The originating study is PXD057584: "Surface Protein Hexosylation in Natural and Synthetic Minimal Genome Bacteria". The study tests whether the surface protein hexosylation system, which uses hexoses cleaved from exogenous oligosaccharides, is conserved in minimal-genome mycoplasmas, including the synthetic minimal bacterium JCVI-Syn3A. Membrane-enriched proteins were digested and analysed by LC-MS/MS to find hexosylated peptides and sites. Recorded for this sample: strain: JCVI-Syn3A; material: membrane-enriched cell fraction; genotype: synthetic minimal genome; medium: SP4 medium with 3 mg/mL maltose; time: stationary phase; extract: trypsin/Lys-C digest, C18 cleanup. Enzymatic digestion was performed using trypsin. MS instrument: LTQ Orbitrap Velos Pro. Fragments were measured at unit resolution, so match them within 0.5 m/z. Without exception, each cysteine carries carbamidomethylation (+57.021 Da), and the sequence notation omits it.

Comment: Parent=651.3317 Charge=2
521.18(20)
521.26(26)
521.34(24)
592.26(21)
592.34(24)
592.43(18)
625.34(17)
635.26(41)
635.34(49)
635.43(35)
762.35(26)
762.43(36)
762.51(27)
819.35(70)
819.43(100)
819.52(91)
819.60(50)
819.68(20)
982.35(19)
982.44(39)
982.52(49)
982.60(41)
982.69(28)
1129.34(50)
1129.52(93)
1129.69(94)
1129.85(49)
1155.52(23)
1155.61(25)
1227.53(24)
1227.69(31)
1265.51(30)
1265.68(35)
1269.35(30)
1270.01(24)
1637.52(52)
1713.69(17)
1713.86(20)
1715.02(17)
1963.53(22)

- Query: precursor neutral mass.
  1300.649 Da, the result of (m/z minus 1.00728) times 2.

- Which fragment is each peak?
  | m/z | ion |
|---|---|
| 521.26 | y4 |
| 592.34 | y5 |
| 762.43 | y7 |
| 819.43 | y8 |
| 982.52 | y9 |
| 1129.69 | y10 |
| 1155.61 | b11 |
| 635.34 | b6-18 |
| 625.34 | a6 |

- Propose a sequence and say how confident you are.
  ATFYGIGACLTK - 99%

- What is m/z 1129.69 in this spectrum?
  m/z 1129.69 is labelled y10, which refers to the last 10 residues (FYGIGACLTK), charge 1+.

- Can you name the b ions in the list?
  b11.

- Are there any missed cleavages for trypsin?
  The peptide contains none.

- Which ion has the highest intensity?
  You are looking at y8 at m/z 819.43, which corresponds to the last 8 residues (GIGACLTK), charge 1+.